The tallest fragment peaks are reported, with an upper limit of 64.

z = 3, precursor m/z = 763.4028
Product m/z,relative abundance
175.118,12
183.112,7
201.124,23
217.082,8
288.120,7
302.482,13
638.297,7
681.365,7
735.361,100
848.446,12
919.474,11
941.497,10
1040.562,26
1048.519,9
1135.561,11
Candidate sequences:
#1 KDGVIEIEGVISEALPNAMFR (90%)
Chemical formula: C101H166N26O32S
Monoisotopic mass: 2287.1882 Da
Precursor error: -0.7 ppm
Backbone bonds with an ion: 9 of 20
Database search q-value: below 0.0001
Measured neutral mass: 2287.187 Da
Stretches of unproven order: K1-G9, N17-F20
Peaks accounted for: 735.36 y6, 1040.56 b10, 201.12 int(IS), 848.45 y7, 175.12 y1, 1135.56 y10, 919.47 y8, 941.50 b9, 1048.52 y9, 217.08 int(SE), 638.30 y5, 183.11 int(IS-H2O), 288.12 int(SEA)

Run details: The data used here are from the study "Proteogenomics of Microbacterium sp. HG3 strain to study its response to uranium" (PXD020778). Taxonomy: Microbacterium sp. Experimental condition: strain: HG3. Enzyme: trypsin. Instrument | Q Exactive HF.